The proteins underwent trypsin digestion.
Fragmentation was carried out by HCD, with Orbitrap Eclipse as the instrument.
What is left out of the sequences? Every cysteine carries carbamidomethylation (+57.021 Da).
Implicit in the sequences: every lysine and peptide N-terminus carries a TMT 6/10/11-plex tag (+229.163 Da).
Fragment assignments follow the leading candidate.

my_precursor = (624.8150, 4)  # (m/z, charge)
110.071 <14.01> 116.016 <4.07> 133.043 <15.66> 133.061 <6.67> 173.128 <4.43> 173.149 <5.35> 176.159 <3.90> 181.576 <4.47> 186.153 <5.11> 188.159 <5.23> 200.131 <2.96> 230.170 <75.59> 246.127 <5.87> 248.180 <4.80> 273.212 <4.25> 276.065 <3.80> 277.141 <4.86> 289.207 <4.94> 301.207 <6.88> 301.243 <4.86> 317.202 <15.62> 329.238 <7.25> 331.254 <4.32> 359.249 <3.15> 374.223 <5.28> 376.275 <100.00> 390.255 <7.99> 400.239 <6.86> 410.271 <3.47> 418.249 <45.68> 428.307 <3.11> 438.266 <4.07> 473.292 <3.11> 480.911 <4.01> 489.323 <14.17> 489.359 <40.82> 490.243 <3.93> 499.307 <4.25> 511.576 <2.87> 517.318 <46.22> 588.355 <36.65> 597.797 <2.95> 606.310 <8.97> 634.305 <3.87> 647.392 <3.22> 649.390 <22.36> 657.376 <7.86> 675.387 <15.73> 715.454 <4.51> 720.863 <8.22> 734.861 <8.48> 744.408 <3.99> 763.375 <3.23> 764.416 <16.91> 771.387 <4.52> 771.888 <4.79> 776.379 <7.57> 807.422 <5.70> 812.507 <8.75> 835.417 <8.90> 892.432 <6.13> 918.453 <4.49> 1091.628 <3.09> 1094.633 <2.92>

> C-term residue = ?
Lysine, i.e. K.

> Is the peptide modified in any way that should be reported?
Yes, report oxidation on M7.

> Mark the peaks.
| m/z | ion |
|---|---|
| 110.071 | imm H |
| 133.043 | imm C(cam) |
| 230.170 | whole tag |
| 276.065 | internal DC |
| 289.207 | a1+ |
| 317.202 | b1+ |
| 359.249 | y1-NH3+ |
| 376.275 | y1+ |
| 390.255 | a2+ |
| 400.239 | b2-H2O+ |
| 418.249 | b2+ |
| 489.323 | a3+ |
| 489.359 | y2+ |
| 499.307 | b3-H2O+ |
| 511.576 | b11+++ |
| 517.318 | b3+ |
| 588.355 | b4+ |
| 647.392 | a5+ |
| 649.390 | y3+ |
| 657.376 | b5-H2O+ |
| 675.387 | b5+ |
| 764.416 | y4+ |
| 807.422 | a6+ |
| 835.417 | b6+ |
| 918.453 | b7-CH4SO+ |

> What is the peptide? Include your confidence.
STVASCM(+15.99)HRQETVDCLK (prob. 99%)

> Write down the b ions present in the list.
b1, b2, b3, b4, b5, b6 and b11.

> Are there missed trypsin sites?
The number of missed sites is 1: after R9.

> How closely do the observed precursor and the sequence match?
-1.1 ppm, based on a calculated m/z of 624.8157.